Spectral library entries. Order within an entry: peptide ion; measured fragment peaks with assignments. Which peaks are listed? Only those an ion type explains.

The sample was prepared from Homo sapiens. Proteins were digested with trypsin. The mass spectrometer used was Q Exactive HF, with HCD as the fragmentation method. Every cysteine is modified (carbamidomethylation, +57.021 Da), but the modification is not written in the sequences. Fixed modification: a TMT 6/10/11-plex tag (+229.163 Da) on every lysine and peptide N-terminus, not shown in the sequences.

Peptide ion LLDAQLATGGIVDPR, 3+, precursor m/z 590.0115
[112.087]=2 [Imm-R-NH3];[141.066]=1 [int. TG-H2O];[155.082]=1 [int. AT-H2O];[157.108]=1 [y1-H2O+];[158.092]=4 [y1-NH3+];
[159.076]=2 [int. TG];[173.092]=1 [int. AT];[175.119]=25 [y1+];[200.103]=1 [int. AQ];[216.098]=2 [int. TGG];
[230.170]=7 [cleaved tag];[254.161]=4 [y2-H2O+];[255.145]=9 [y2-NH3+];[272.172]=100 [y2+];[315.259]=3 [a1+];
[343.254]=8 [b1+];[428.343]=1 [a2+];[456.338]=7 [b2+];[571.365]=41 [b3+];[614.409]=1 [a4+];
[642.402]=19 [b4+];[656.373]=2 [y6+];[713.394]=3 [y7+];[742.466]=8 [a5+];[770.461]=37 [b5+];
[814.441]=2 [y8+];[866.518]=1 [b6-NH3+];[883.545]=3 [b6+];[885.477]=1 [y9+]
Conf.: 99%

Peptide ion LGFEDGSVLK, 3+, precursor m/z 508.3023
[120.081]=32 [Imm-F];[145.061]=2 [int. GS];[173.056]=3 [int. DG];[230.170]=58 [cleaved tag];[315.259]=9 [a1+];
[343.254]=18 [b1+];[359.250]=3 [y1-NH3+];[372.281]=2 [a2+];[376.276]=96 [y1+];[400.276]=37 [b2+];
[489.360]=100 [y2+];[519.349]=20 [a3+];[547.344]=45 [b3+];[588.428]=10 [y3+];[648.391]=9 [a4+];
[676.386]=26 [b4+];[791.414]=27 [b5+];[848.435]=19 [b6+];[907.472]=17 [a7+];[917.456]=25 [b7-H2O+];
[935.466]=14 [b7+]
Conf.: 99%

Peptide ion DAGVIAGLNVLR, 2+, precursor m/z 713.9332
[112.087]=8 [Imm-R-NH3];[143.118]=8 [int. GL-CO];[158.092]=18 [y1-NH3+];[171.113]=9 [int. GL];[175.119]=86 [y1+];
[185.128]=8 [int. IA];[186.124]=11 [int. NV-CO];[214.119]=10 [int. NV];[228.134]=19 [int. LN];[230.170]=100 [cleaved tag];
[242.150]=9 [int. IAG];[271.177]=18 [y2-NH3+];[285.156]=13 [int. GLN];[288.203]=12 [y2+];[345.197]=65 [b1+];
[356.193]=9 [int. AGLN];[388.239]=17 [a2+];[416.234]=17 [b2+];[473.256]=56 [b3+];[484.288]=14 [y4-NH3+];
[544.330]=37 [a4+];[572.324]=94 [b4+];[657.415]=8 [a5+];[671.420]=13 [y6+];[685.408]=57 [b5+];
[742.457]=26 [y7+];[756.445]=29 [b6+];[813.467]=84 [b7+];[855.541]=23 [y8+];[926.552]=23 [b8+];
[954.609]=8 [y9+];[1011.631]=23 [y10+];[1040.594]=31 [b9+];[1082.668]=79 [y11+]
Conf.: 99%